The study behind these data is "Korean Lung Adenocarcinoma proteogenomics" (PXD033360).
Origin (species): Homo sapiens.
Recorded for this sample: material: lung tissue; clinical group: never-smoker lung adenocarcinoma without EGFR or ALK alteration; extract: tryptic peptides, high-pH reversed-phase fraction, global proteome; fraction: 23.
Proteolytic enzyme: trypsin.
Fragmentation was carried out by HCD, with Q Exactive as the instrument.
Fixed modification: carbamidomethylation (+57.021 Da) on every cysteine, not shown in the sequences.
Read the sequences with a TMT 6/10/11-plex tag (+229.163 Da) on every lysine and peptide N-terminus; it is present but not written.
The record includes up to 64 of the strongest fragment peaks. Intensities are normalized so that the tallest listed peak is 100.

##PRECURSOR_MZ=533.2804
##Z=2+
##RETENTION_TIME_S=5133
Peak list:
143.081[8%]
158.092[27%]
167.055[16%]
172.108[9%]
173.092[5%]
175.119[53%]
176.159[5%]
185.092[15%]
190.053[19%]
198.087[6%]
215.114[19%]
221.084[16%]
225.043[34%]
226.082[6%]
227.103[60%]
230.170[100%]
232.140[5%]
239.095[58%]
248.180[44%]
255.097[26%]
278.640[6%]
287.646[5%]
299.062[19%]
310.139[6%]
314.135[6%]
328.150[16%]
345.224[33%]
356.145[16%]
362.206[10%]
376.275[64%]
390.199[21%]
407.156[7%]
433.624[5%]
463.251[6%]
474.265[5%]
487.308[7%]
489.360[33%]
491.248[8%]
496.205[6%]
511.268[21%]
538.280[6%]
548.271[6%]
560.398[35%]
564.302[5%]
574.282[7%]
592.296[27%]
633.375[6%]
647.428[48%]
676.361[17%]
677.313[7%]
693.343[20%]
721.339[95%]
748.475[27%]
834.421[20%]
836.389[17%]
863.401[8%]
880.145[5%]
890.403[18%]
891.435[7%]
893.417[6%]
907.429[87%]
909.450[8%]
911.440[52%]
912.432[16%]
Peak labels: 175.119 is y1 +R; 232.140 is y2 +G; 345.224 is y3 +L; 474.265 is y4 +E; 676.361 is y6 +TT; 390.199 is b1 +C; 491.248 is b2 +T; 592.296 is b3 +T; 721.339 is b4 +E; 834.421 is b5 +L; 891.435 is b6 +G; 158.092 is y1-NH3; 215.114 is y2-NH3; 574.282 is b3-H2O; 362.206 is a1; 463.251 is a2; 564.302 is a3; 693.343 is a4; 230.170 is tag ion
Peptide matches:
- CTTELGR, secure, 99%
Modified residues: only the fixed ones
Formula: C40[13C]4H77N12[15N]O15S
Theoretical neutral mass: 1064.5487 Da
Error: -2.3 ppm
Backbone bonds with an ion: 6 of 6
Precursor neutral mass: 1064.546 Da